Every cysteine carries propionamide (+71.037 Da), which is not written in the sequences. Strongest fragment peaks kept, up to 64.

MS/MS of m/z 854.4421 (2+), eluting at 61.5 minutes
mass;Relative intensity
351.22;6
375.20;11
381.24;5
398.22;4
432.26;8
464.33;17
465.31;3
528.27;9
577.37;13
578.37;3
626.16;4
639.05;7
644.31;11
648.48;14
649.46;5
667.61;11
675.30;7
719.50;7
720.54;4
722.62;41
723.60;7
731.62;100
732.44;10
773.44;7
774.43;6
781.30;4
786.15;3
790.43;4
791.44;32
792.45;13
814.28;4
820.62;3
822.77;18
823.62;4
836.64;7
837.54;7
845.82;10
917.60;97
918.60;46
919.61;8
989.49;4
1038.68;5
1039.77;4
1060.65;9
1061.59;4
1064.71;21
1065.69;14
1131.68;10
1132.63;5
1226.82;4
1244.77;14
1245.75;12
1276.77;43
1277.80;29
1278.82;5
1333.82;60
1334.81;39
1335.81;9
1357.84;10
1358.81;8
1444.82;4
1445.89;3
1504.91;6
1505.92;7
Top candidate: FVQGPDFPTAAIIM[Oxidation]GK - 99%
Formula: C79H122N18O22S
Explained intensity: 85%
Backbone bonds with an ion: 12 of 15
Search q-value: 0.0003
Source protein: DNA gyrase subunit A (gyrA, Q18C90)
Precursor neutral mass: 1706.870 Da
Order not shown by the fragments: F1-V2, P5-D6, G15-K16
Fragment matches:
351.22 y(3)
464.33 y(4)
577.37 y(5)
648.48 y(6)
719.50 y(7)
820.62 y(8)
917.60 y(9)
1064.71 y(10)
1276.77 y(12)
639.05 y(12)^2
1333.82 y(13)
667.61 y(13)^2
731.62 y(14)^2
375.20 b(3)
432.26 b(4)
644.31 b(6)
791.44 b(7)
989.49 b(9)
1060.65 b(10)
1131.68 b(11)
1244.77 b(12)
1357.84 b(13)
1504.91 b(14)
1444.82 y(14)-NH3
722.62 y(14)-H2O^2
773.44 b(7)-H2O
1226.82 b(12)-H2O
845.82 parent-H2O^2
465.31 y(4) isotope
578.37 y(5) isotope
649.46 y(6) isotope
720.54 y(7) isotope
792.45 b(7) isotope
918.60 y(9) isotope
1061.59 b(10) isotope
1065.69 y(10) isotope
1132.63 b(11) isotope
1245.75 b(12) isotope
1277.80 y(12) isotope
1334.81 y(13) isotope
1358.81 b(13) isotope
1445.89 y(14)-NH3 isotope
1505.92 b(14) isotope

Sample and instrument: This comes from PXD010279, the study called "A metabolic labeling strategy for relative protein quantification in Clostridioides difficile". Sample species: Clostridioides difficile 630. Sample details: strain: 630Δerm; material: cells; extract: cytosolic protein fraction; medium: brain heart infusion (BHI) complex medium; time: late exponential phase; internal standard: 15N-labelled cells grown on 15N-CDCM. The peptides result from digestion with trypsin. The instrument in this experiment was LTQ Orbitrap Velos; ions were fragmented by CID. The fragment scans are low resolution (about ±0.5 m/z).